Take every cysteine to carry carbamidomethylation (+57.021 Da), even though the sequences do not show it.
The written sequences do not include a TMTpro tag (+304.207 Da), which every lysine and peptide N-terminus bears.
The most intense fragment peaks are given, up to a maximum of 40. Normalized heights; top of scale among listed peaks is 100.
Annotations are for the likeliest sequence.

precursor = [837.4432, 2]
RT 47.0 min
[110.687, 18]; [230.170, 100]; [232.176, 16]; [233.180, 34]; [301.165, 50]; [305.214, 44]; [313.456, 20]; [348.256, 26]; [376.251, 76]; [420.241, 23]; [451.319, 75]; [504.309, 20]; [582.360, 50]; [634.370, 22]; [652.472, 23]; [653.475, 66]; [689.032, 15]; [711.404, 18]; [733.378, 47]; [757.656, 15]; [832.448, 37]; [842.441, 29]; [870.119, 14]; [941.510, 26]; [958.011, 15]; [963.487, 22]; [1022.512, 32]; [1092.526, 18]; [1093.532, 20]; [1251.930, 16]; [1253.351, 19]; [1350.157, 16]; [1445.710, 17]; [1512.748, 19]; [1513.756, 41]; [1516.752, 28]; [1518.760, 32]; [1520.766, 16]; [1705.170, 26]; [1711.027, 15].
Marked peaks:
* 451.32 = y1 +K
* 582.36 = y2 +M
* 711.40 = y3 +E
* 842.44 = y4 +M
* 941.51 = y5 +V
* 376.25 = b1 +A
* 504.31 = b2 +Q
* 733.38 = b4 +ND
* 832.45 = b5 +V
* 963.49 = b6 +M
* 1092.53 = b7 +E
* 348.26 = a1
* 305.21 = cleaved tag
* 1093.53 = b7 isotope
Leading candidate: AQNDVMEMK
ID confidence: confident
Chemical formula: C58[13C]14H122N14[15N]4O22S2
Calculated mass: 1672.8774 Da
Error: -3.3 ppm
Share of listed intensity explained: 42%
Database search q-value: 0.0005
Protein match: B-cell receptor-associated protein 29 (BCAP29, Q9UHQ4)
Stretches of unproven order: N3-D4

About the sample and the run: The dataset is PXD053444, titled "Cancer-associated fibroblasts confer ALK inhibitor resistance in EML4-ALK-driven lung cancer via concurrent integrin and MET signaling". Organism(s): Homo sapiens. Recorded for this sample: run type: fraction series; extract: whole proteome (no phospho-enrichment); tmt channels: vehicle (DMSO) or ALK inhibitor (AL1), monoculture or coculture with fibroblasts, 4 replicates each; fraction: 11. The digestion used trypsin. The spectra come from Q Exactive, and fragmentation was by HCD.